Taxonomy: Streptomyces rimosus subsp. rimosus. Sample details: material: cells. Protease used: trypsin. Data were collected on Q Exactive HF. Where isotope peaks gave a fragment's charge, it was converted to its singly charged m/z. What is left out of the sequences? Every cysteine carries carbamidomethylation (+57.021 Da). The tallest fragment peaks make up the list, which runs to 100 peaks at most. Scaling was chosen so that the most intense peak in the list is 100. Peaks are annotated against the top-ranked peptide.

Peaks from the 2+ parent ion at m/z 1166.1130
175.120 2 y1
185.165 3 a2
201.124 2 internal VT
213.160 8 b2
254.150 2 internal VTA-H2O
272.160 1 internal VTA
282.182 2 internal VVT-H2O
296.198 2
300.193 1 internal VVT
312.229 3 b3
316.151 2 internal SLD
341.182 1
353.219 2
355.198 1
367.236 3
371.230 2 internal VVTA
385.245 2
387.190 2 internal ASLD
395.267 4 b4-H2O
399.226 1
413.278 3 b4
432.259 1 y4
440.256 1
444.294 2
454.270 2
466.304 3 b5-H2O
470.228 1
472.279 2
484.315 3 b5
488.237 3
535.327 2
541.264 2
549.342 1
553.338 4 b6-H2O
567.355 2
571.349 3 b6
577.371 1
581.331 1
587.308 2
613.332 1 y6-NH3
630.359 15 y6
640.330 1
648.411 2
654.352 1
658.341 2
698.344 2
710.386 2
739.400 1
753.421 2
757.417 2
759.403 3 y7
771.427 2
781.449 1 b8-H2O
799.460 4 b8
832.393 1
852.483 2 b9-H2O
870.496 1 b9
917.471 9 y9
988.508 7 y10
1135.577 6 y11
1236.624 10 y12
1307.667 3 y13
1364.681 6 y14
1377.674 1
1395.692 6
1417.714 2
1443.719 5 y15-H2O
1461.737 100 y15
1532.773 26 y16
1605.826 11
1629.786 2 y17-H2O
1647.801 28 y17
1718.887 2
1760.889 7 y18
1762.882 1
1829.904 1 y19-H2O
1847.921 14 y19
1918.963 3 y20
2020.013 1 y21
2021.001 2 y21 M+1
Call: IVVTASLDAPGATFAGTEPTGTVR (0.99)
Theoretical neutral mass: 2330.2118 Da
Error: -0.1 ppm
Bond coverage: 18 of 23
From protein: General stress protein 16U (yceD12, A0ABY3Z8U2)
Species: Streptomyces rimosus
Measured neutral mass: 2330.211 Da
Residues whose order the peaks leave open: I1-V2, G16-T17, P19-T20, G21-V23